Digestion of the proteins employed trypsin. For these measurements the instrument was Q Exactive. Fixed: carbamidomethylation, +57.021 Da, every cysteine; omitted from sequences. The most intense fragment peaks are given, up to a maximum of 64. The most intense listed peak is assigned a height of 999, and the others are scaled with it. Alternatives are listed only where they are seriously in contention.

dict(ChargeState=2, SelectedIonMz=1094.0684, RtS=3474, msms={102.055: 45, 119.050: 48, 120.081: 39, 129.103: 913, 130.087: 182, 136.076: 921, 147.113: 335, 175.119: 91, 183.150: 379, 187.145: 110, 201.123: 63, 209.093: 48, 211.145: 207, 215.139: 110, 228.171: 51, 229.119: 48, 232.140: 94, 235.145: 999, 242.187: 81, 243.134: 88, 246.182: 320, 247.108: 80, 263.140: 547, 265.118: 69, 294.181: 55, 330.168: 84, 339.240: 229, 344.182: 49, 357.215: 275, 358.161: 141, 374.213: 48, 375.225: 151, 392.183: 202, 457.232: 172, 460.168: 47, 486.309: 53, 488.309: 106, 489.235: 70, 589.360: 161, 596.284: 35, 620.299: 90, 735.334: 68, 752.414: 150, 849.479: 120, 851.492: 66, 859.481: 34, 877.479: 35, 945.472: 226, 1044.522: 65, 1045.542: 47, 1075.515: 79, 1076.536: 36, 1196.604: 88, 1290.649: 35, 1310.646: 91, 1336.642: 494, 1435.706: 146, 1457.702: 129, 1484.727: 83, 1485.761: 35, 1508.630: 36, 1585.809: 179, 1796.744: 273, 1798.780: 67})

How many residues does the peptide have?
Its length is 18 residues.

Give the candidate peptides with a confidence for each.
- YVEPIKFNTEDVYTIEVK: 0.99

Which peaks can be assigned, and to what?
147.113 = y1+, 246.182 = y2+, 375.225 = y3+, 488.309 = y4+, 589.360 = y5+, 752.414 = y6+, 851.492 = y7+, 1196.604 = y10+, 1310.646 = y11+, 1457.702 = y12+, 1585.809 = y13+, 263.140 = b2+, 392.183 = b3+, 489.235 = b4+, 877.479 = b7+, 1336.642 = b11+, 1435.706 = b12+, 129.103 = y1-H2O+, 130.087 = y1-NH3+, 228.171 = y2-H2O+, 357.215 = y3-H2O+, 859.481 = b7-H2O+, 235.145 = a2+, 183.150 = internal-PI-CO, 187.145 = internal-TI-CO, 201.123 = internal-VE-CO, 211.145 = internal-PI, 215.139 = internal-TI, 229.119 = internal-VE, 242.187 = internal-IK, 243.134 = internal-IE, 247.108 = internal-YT-H2O, 265.118 = internal-YT, 339.240 = internal-PIK, 344.182 = internal-TIE, 460.168 = internal-NTED, 486.309 = internal-PIKF, 102.055 = imm(E), 120.081 = imm(F), 136.076 = imm(Y)

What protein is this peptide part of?
Ig-like domain-containing protein (TPHV1_120073, A0A0B7GQT3, Treponema phagedenis), residues 283 to 300.

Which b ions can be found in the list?
b2, b3, b4, b7, b11 and b12.

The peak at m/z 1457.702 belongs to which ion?
Identity of m/z 1457.702: y12+ - the last 12 residues (FNTEDVYTIEVK), charge 1+.